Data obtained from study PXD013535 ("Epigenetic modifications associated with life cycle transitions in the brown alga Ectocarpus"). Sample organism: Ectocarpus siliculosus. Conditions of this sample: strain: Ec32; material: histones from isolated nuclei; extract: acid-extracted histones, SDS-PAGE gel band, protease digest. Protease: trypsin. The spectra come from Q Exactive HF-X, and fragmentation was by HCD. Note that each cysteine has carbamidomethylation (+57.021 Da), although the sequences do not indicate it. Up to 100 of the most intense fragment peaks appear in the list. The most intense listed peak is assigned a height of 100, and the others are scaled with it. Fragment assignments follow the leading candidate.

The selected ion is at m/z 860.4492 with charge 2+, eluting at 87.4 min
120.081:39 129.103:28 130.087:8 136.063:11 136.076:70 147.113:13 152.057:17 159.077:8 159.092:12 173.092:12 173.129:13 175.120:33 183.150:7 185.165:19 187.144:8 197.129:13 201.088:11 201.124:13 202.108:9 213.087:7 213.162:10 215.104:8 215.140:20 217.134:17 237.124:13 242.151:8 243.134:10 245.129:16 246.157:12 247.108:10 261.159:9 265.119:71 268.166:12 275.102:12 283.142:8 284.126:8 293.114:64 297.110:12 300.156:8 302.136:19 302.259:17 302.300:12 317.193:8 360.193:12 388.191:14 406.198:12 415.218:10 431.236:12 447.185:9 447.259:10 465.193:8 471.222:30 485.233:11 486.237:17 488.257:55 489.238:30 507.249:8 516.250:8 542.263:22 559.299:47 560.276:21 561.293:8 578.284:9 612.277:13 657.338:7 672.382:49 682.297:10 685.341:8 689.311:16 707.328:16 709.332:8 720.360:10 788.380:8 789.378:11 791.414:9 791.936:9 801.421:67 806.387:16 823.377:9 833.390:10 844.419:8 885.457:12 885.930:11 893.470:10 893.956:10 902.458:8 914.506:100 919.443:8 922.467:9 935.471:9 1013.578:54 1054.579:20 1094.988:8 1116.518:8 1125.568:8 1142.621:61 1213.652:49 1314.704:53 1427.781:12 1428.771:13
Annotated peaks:
y1: 175.120
y2: 246.157
y3: 317.193
y4: 431.236
y5: 488.257
y6: 559.299
y7: 672.382
y8: 801.421
y9: 914.506
y10: 1013.578
y11: 1142.621
y12: 1213.652
y13: 1314.704
y14: 1427.781
b2: 293.114
b3: 406.198
b4: 507.249
b5: 578.284
b6: 707.328
b7: 806.387
y6-NH3: 542.263
b2-H2O: 275.102
b3-H2O: 388.191
b4-H2O: 489.238
b5-H2O: 560.276
b6-H2O: 689.311
b7-H2O: 788.380
a2: 265.119
internal TA: 173.092
internal VL-CO: 185.165
internal LT-CO: 187.144
internal LT-H2O: 197.129
internal AE: 201.088
internal VL: 213.162
internal LT: 215.140
internal LAG: 242.151
internal LE: 243.134
internal TAE-H2O: 284.126
internal AEV: 300.156
internal TAE: 302.136
internal LTAE: 415.218
immonium Y: 136.076
Shortlist:
- EYLTAEVLELAGNAAR (almost certain, 99%)
PTMs: none
Formula: C75H122N20O26
Precursor error: -0.0 ppm
Explained intensity: 63%
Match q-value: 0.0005
Precursor neutral mass: 1718.884 Da
Cleavage: one end was not made by the enzyme